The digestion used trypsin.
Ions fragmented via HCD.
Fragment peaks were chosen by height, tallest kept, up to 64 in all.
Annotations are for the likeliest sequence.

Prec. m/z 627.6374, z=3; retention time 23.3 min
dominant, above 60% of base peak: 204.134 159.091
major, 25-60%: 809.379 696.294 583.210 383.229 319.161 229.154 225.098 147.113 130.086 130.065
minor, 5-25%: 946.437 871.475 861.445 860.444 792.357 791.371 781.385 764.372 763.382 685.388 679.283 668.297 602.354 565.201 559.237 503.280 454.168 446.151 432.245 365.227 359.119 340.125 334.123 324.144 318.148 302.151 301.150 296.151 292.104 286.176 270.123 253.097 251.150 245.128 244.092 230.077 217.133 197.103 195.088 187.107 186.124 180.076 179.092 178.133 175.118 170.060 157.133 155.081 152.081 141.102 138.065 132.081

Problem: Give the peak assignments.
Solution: 130.09 y1-NH3, 147.11 y1, 159.09 immonium W, 186.12 y2-H2O, 187.11 y2-NH3, 197.10 a2, 204.13 y2, 225.10 b2, 230.08 int. DN, 244.09 int. NE, 251.15 int. LH, 296.15 int. HW-CO, 301.15 y3-H2O, 318.15 int. M(+15.99)VA, 319.16 y3, 324.14 int. HW, 334.12 int. WM(+15.99), 340.13 b3, 359.12 int. DNE, 432.25 y4, 446.15 int. SDNE, 454.17 b4, 503.28 y5, 565.20 b5-H2O, 583.21 b5, 602.35 y6, 668.30 a6, 685.39 y7-CH4SO, 696.29 b6, 781.39 a7, 791.37 b7-H2O, 792.36 b7-NH3, 809.38 b7, 946.44 b8

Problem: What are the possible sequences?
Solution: HSDNELLHWM(+15.99)VALDGK
Estimated probability: 0.95
Competing matches: none found

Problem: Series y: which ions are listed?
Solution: y1, y2, y3, y4, y5 and y6.

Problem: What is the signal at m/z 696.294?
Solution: m/z 696.294 is identified as b6, representing the first 6 residues (HSDNEL), charge 1+.

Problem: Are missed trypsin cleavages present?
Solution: There are none.

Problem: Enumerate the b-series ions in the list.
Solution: b2, b3, b4, b5, b6, b7 and b8.